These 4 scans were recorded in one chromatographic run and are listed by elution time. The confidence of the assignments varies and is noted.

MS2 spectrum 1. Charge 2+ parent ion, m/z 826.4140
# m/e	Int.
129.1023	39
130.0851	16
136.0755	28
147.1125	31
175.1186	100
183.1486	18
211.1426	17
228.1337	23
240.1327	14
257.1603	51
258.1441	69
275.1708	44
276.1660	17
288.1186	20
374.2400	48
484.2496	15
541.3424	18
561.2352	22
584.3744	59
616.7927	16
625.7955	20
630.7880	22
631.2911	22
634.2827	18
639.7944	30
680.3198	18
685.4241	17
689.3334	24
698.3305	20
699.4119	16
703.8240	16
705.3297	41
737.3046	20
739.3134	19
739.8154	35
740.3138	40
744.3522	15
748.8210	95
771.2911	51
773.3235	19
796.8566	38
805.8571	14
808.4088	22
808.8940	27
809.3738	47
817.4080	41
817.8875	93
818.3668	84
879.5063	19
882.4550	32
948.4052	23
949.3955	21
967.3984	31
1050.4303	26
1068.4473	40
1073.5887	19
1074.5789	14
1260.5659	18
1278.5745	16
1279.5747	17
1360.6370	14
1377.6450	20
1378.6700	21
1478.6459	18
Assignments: 147.1125 y1, 275.1708 y2, 374.2400 y3, 584.3744 y5, 685.4241 y6, 879.5063 y7, 1073.5887 y9, 288.1186 b3, 773.3235 b7, 967.3984 b8, 1068.4473 b9, 1278.5745 b11, 639.7944 b11^2+, 1377.6450 b12, 689.3334 b12^2+, 129.1023 y1-H2O, 130.0851 y1-NH3, 257.1603 y2-H2O, 258.1441 y2-NH3, 561.2352 b5-H2O, 949.3955 b8-H2O, 1050.4303 b9-H2O, 1260.5659 b11-H2O, 630.7880 b11-H2O^2+, 1360.6370 b12-NH3, 680.3198 b12-H2O^2+, 744.3522 b13-H2O^2+, 817.4080 precursor-H2O^2+, 817.8875 precursor-NH3^2+, 183.1486 int. PI-CO, 211.1426 int. PI, 228.1337 int. VQ, 136.0755 immonium Y, 631.2911 b11-H2O^2+ 13C, 1279.5747 b11 13C
Peptide candidates:
#1 EGTYQGHH[+57.0215]TPIVQK [0.90]

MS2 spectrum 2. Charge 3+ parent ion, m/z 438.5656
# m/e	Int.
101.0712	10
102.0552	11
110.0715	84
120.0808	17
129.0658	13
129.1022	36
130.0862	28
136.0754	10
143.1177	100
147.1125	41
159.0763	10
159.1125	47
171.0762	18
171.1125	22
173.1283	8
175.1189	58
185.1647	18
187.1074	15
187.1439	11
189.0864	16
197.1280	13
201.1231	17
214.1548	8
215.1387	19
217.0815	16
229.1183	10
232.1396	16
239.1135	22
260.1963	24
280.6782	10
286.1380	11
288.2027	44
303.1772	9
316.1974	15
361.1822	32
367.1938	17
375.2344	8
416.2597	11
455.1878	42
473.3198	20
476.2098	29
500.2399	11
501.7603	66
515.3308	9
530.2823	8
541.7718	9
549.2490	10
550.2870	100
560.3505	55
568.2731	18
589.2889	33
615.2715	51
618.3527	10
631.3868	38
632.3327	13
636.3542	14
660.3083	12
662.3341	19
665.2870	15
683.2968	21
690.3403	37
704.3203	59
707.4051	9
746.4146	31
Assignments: 175.1189 y1, 288.2027 y2, 473.3198 y3, 560.3505 y4, 280.6782 y4^2+, 631.3868 y5, 316.1974 y5^2+, 746.4146 y6, 239.1135 b2, 455.1878 b4, 568.2731 b5, 683.2968 b6, 665.2870 b6-H2O, 110.0715 immonium H
Peptide candidates:
#1 HTTDLDASK[+57.0215]IR [0.75]

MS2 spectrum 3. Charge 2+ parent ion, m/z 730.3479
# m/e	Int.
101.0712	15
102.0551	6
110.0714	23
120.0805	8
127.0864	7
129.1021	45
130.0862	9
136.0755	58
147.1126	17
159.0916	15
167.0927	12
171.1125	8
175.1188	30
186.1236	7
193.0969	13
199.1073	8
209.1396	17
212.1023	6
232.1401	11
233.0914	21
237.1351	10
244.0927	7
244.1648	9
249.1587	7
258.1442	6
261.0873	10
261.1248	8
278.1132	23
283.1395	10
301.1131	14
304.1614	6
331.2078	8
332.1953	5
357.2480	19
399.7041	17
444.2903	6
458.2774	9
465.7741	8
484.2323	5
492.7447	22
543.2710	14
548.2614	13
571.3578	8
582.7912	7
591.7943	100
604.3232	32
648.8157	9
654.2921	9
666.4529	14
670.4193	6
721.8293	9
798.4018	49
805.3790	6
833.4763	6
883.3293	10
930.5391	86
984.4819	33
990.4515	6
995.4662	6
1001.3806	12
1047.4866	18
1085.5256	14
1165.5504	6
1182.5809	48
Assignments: 175.1188 y1, 232.1401 y2, 331.2078 y3, 444.2903 y4, 604.3232 y5, 798.4018 y6, 399.7041 y6^2+, 984.4819 y7, 492.7447 y7^2+, 1085.5256 y8, 543.2710 y8^2+, 1182.5809 y9, 591.7943 y9^2+, 648.8157 y10^2+, 278.1132 b2, 484.2323 y7-NH3^2+, 1165.5504 y9-NH3, 582.7912 y9-H2O^2+, 261.0873 b2-NH3, 721.8293 precursor-NH3^2+, 171.1125 int. PT-CO, 199.1073 int. PT, 212.1023 int. NP, 110.0714 immonium H, 136.0755 immonium Y, 159.0916 immonium W
Peptide candidates:
#1 YNPTWH[+57.0215]C[+57.0215]IVGR [0.90]

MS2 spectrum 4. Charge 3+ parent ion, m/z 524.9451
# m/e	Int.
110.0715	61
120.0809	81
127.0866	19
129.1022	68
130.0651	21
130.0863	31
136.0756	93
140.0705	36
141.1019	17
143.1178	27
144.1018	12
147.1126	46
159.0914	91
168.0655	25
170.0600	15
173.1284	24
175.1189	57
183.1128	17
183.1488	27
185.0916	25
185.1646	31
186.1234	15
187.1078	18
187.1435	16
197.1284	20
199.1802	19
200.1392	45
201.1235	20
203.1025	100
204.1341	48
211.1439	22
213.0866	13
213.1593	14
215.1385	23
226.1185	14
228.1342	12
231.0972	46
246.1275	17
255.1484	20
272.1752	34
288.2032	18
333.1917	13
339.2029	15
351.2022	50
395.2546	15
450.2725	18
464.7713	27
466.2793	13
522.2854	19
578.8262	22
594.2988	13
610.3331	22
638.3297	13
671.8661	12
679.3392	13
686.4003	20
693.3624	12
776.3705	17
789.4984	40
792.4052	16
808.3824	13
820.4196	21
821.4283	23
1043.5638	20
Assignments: 147.1126 y1, 204.1341 y2, 351.2022 y3, 450.2725 y4, 686.4003 y6, 464.7713 y8^2+, 1043.5638 y9, 522.2854 y9^2+, 578.8262 y10^2+, 671.8661 y11^2+, 231.0972 b2, 129.1022 y1-H2O, 130.0863 y1-NH3, 186.1234 y2-H2O, 187.1078 y2-NH3, 333.1917 y3-H2O, 213.0866 b2-H2O, 203.1025 a2, 110.0715 immonium H, 120.0809 immonium F, 159.0914 immonium W
Peptide candidates:
#1 TEWLDGK[+57.0215]HVVFGK [0.70]

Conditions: The sample derives from Mus musculus. Sample conditions: genotype: wild type. Digestion of the proteins employed trypsin. The fragmentation method was HCD, and the measurements were made on Q Exactive Plus.